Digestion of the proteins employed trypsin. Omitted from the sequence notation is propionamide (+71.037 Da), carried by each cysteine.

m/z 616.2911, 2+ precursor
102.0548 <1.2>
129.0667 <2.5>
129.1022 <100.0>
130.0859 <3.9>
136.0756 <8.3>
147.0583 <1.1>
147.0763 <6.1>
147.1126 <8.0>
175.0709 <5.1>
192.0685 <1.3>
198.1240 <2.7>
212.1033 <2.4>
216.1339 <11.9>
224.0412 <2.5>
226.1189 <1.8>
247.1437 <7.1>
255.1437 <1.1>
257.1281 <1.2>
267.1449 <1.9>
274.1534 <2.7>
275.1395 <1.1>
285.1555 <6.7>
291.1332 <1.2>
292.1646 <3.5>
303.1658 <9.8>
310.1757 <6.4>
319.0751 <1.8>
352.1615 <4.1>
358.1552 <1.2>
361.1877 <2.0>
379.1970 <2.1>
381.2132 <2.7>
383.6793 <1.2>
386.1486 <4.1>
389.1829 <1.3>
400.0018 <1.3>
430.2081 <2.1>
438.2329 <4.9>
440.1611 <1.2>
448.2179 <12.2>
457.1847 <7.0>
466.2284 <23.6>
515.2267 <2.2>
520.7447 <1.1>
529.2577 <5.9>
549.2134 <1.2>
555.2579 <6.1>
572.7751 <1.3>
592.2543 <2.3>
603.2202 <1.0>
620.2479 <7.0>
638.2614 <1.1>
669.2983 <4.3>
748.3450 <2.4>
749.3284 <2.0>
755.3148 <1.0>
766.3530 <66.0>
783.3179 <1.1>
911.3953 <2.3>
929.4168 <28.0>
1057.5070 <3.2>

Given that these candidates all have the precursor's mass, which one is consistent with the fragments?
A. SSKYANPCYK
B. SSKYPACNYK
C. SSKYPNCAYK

C: SSKYPNCAYK.

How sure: 99%
Peaks accounted for:
129.1022: y1-H2O+
130.0859: y1-NH3+
136.0756: immonium Y
147.0763: a2+
147.1126: y1+
175.0709: b2+
198.1240: internal SK-H2O
212.1033: internal PN
216.1339: internal SK
285.1555: b3-H2O+
292.1646: y2-H2O+
303.1658: b3+
310.1757: y2+
361.1877: internal SKY-H2O
379.1970: internal SKY
381.2132: y3+
383.6793: y6++
386.1486: internal PNC
438.2329: a4+
448.2179: b4-H2O+
457.1847: internal PNCA
466.2284: b4+
520.7447: y8-NH3++
529.2577: y8++
549.2134: internal YPNC
555.2579: y4+
572.7751: y9++
620.2479: internal PNCAY
669.2983: y5+
749.3284: y6-NH3+
766.3530: y6+
929.4168: y7+
1057.5070: y8+